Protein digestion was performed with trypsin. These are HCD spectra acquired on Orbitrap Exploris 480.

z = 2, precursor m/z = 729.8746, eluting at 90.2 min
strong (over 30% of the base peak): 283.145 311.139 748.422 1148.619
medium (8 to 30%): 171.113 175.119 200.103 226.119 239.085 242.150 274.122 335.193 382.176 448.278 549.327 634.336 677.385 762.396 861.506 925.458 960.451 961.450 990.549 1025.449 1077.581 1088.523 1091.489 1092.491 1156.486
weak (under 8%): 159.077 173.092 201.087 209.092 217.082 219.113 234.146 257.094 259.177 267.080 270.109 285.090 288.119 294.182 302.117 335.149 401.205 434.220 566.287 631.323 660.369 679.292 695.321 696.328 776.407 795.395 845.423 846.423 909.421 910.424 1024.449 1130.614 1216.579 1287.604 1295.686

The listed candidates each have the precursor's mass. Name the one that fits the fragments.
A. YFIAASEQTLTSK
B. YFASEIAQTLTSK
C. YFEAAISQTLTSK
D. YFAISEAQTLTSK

B fits best. Tally of matched b and y ions: 10 for A, 14 for B, 9 for C and 12 for D.

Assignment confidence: 90%
Fragment ions:
- int. AS, 159.077
- int. AQ, 200.103
- int. SE, 217.082
- int. FA, 219.113
- y(2), 234.146
- int. ASE-H2O, 270.109
- a(2), 283.145
- int. ASE, 288.119
- b(2), 311.139
- y(3), 335.193
- b(3), 382.176
- int. ASEI, 401.205
- y(4), 448.278
- y(5), 549.327
- y(6), 677.385
- y(7), 748.422
- y(8), 861.506
- b(8), 910.424
- y(9), 990.549
- y(10), 1077.581
- y(11)-H2O, 1130.614
- y(11), 1148.619
- y(12), 1295.686